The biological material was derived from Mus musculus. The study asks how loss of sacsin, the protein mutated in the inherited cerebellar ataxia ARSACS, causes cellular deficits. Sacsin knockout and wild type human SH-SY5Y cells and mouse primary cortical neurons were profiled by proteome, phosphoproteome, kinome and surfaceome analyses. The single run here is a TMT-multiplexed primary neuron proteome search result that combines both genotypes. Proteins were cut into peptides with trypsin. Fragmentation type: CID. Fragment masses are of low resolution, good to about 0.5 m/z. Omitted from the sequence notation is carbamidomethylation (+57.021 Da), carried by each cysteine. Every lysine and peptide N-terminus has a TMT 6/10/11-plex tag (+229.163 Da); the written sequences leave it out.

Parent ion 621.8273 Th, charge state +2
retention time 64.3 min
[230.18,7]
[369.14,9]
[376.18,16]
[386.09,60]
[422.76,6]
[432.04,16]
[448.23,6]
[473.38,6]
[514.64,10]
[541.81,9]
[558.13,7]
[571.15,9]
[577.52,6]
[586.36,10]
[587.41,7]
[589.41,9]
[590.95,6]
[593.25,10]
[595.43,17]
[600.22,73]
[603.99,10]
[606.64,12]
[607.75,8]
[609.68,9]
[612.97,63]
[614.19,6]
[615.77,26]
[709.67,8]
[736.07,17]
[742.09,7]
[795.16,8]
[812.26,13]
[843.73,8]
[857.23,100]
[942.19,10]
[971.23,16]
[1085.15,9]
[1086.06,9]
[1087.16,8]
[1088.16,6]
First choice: AFFFDNPR - confident, 99%
Modified residues: only the fixed ones | Chemical formula: C57[13C]4H84N13[15N]O14 | Calculated mass: 1241.6396 Da | Precursor mass error: +0.4 ppm | Explained intensity: 42% | Cleavages seen: 5 of 7 | Observed mass: 1241.640 Da | Residues the ladder does not order: P7-R8
Fragment annotation:
  369.14 y3-NH3
  386.09 y3
  448.23 b2
  612.97 p-H2O 2+
  742.09 b4
  795.16 y6
  857.23 b5
  942.19 y7
  971.23 b6